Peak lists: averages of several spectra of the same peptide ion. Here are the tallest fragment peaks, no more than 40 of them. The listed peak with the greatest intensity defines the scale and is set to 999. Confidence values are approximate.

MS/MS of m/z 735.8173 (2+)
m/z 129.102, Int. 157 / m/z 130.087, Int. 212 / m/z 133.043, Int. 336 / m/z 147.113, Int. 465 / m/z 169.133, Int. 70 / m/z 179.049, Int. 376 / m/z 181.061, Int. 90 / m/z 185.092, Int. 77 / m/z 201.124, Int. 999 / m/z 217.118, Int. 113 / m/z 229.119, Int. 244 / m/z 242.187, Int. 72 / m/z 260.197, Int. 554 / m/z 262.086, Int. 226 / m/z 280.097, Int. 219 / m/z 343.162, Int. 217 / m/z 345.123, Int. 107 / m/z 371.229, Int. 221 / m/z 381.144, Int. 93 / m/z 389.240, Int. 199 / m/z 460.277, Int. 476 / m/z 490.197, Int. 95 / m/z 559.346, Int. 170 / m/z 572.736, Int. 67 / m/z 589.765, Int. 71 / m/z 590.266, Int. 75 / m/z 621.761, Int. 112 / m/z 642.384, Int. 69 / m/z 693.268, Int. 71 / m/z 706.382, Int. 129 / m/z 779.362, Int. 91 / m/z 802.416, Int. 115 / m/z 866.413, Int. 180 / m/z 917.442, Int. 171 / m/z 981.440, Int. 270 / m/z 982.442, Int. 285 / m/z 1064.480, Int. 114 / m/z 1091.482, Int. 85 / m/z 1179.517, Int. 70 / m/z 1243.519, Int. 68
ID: DLNM[+15.9949]DC[+57.0215]M[+15.9949]VAEIK
How sure: secure
Formula: C58H99N15O23S3
Monoisotopic mass: 1469.6200 Da
Residues the ladder does not order: D1-L2
Assignments: 147.113: y(1) | 260.197: y(2) | 389.240: y(3) | 460.277: y(4) | 559.346: y(5) | 706.382: y(6) | 866.413: y(7) | 981.440: y(8) | 621.761: y(10)++ | 229.119: b(2) | 343.162: b(3) | 490.197: b(4) | 129.102: y(1)-H2O | 130.087: y(1)-NH3 | 242.187: y(2)-H2O | 371.229: y(3)-H2O | 642.384: y(6)-CH4SO | 802.416: y(7)-CH4SO | 917.442: y(8)-CH4SO | 1064.480: y(9)-CH4SO | 589.765: y(10)-CH4SO++ | 201.124: a(2) | 262.086: internal-NM[+15.9949] | 133.043: C(cam) immonium | 590.266: y(10)-CH4SO++ isotope | 982.442: y(8) isotope

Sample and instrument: The sample under study is from Homo sapiens. Fragment ions were generated by HCD.